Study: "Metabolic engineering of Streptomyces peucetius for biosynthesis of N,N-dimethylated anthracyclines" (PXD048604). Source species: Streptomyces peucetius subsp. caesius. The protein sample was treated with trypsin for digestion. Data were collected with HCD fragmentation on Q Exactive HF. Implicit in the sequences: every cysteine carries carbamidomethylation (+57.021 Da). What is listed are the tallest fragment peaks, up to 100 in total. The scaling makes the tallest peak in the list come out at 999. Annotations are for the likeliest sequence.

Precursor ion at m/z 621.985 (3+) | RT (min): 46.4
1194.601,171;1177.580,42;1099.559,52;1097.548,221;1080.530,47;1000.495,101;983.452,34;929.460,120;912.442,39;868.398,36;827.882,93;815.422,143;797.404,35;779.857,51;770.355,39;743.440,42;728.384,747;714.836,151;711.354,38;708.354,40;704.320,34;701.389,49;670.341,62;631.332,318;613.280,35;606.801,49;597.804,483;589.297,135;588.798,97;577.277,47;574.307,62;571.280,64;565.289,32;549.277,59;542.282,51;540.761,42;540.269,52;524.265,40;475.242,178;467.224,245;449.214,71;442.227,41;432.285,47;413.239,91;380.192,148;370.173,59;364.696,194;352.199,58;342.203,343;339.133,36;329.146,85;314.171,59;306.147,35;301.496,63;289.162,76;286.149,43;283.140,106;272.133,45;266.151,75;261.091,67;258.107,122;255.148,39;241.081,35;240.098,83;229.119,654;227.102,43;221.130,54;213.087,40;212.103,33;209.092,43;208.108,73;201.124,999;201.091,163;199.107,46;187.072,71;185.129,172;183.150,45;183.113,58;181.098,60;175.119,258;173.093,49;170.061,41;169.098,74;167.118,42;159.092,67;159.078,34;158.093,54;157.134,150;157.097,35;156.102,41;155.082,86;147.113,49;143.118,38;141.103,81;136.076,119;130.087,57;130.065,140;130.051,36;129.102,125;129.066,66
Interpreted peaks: 175.12 (y(1) +R), 289.16 (y(2) +N), 475.24 (y(3) +W), 574.31 (y(4) +V), 631.33 (y(5) +G), 728.38 (y(6) +P), 364.70 (y(6)^2), 815.42 (y(7) +S), 929.46 (y(8) +N), 1000.50 (y(9) +A), 1097.55 (y(10) +P), 549.28 (y(10)^2), 1194.60 (y(11) +P), 597.80 (y(11)^2), 229.12 (b(2) +DL), 342.20 (b(3) +L), 413.24 (b(4) +A), 542.28 (b(5) +E), 670.34 (b(6) +Q), 158.09 (y(1)-NH3), 272.13 (y(2)-NH3), 711.35 (y(6)-NH3), 797.40 (y(7)-H2O), 1080.53 (y(10)-NH3), 540.27 (y(10)-H2O^2), 540.76 (y(10)-NH3^2), 1177.58 (y(11)-NH3), 588.80 (y(11)-H2O^2), 589.30 (y(11)-NH3^2), 201.12 (a(2)), 129.10 (internal GV-CO), 141.10 (internal PA-CO), 155.08 (internal PG), 157.10 (internal GV), 157.13 (internal LA-CO), 169.10 (internal PA), 185.13 (internal LA), 240.10 (internal EQ-H2O), 258.11 (internal EQ), 266.15 (internal PPA), 283.14 (internal PAN), 314.17 (internal LAE), 329.15 (internal AEQ), 370.17 (internal PANS), 380.19 (internal PPAN), 442.23 (internal LAEQ), 467.22 (internal PPANS), 159.09 (immonium W)
Putative IDs:
1) DLLAEQPPANSPGVWNR	near certain
Mods: none | Elemental formula: C82H126N24O26 | Bonds covered: 15 of 16 | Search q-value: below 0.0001 | Observed mass: 1862.933 Da